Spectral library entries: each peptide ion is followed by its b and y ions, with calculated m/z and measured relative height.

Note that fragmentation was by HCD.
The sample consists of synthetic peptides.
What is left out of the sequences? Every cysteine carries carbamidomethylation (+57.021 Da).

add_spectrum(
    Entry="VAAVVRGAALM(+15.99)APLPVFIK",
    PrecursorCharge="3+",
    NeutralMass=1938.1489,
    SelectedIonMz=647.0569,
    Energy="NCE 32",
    masses=[147.113, 171.113, 204.136, 242.150, 260.197, 302.197, 341.218, 362.727, 398.245, 407.265, 442.784, 454.787, 506.334, 516.302, 528.305, 563.824, 596.388, 603.386, 612.350, 716.471, 724.446, 750.442, 795.484, 799.976, 813.523, 884.560, 885.029, 908.568, 1031.596, 1055.603, 1126.640, 1223.693, 1336.777],
    heights=[15, 19, 1, 23, 10, 2, 4, 2, 12, 47, 4, 14, 2, 3, 23, 4, 3, 74, 2, 9, 9, 4, 49, 7, 100, 36, 11, 43, 9, 6, 11, 2, 2],
    annotation=["y1", "b2", "y3++", "b3", "y2", "y5++", "b4", "b8++", "b9++", "y3", "y8++", "b10++", "y4", "y9++", "b11++", "b12++", "b6", "y5", "b13++", "y6", "b8", "y14++", "b9", "y15++", "y7", "y8", "y17++", "b10", "y9", "b11", "b12", "b13", "b14"]
)

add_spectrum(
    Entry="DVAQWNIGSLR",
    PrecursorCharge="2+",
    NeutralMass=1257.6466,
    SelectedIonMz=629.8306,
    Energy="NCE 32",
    masses=[175.119, 215.103, 286.140, 288.203, 375.235, 414.198, 423.235, 432.257, 487.264, 545.341, 600.278, 659.383, 714.321, 845.463, 973.521, 1044.558],
    heights=[7, 44, 13, 3, 6, 5, 1, 42, 1, 19, 3, 53, 1, 100, 29, 36],
    annotation=["y1", "b2", "b3", "y2", "y3", "b4", "y7++", "y4", "y8++", "y5", "b5", "y6", "b6", "y7", "y8", "y9"]
)

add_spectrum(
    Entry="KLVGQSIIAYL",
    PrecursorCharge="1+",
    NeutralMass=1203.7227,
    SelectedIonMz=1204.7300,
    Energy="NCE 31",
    masses=[341.255, 526.335, 613.367, 726.451, 839.535, 910.572, 1073.635],
    heights=[19, 31, 43, 100, 100, 81, 57],
    annotation=["b3", "b5", "b6", "b7", "b8", "b9", "b10"]
)

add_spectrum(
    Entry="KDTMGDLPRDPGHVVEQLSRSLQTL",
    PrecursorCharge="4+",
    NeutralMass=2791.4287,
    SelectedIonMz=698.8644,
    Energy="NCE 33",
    masses=[132.102, 173.092, 233.150, 244.129, 345.177, 474.226, 507.249, 540.272, 565.269, 583.286, 625.972, 642.306, 648.266, 710.836, 760.370, 761.350, 804.457, 809.904, 811.417, 854.103, 874.425, 917.541, 1045.600, 1129.531, 1174.643, 1273.711],
    heights=[60, 5, 69, 25, 6, 70, 21, 10, 54, 24, 15, 60, 25, 100, 30, 18, 44, 8, 24, 24, 11, 23, 29, 18, 38, 19],
    annotation=["y1", "b3++", "y2", "b2", "b3", "b13+++", "b14+++", "b15+++", "b10++", "b16+++", "b17+++", "b12++", "b6", "b13++", "b14++", "b7", "y7", "b15++", "b22+++", "b23+++", "b16++", "y8", "y9", "b10", "y10", "y11"]
)

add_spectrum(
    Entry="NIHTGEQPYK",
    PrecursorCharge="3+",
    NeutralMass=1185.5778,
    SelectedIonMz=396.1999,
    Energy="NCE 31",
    masses=[147.113, 204.118, 310.176, 326.656, 365.193, 407.229, 466.241, 480.233, 523.262, 652.305, 721.352, 822.399],
    heights=[55, 22, 62, 3, 11, 100, 5, 2, 4, 16, 7, 10],
    annotation=["y1", "y3++", "y2", "b6++", "b3", "y3", "b4", "y8++", "b5", "b6", "y6", "y7"]
)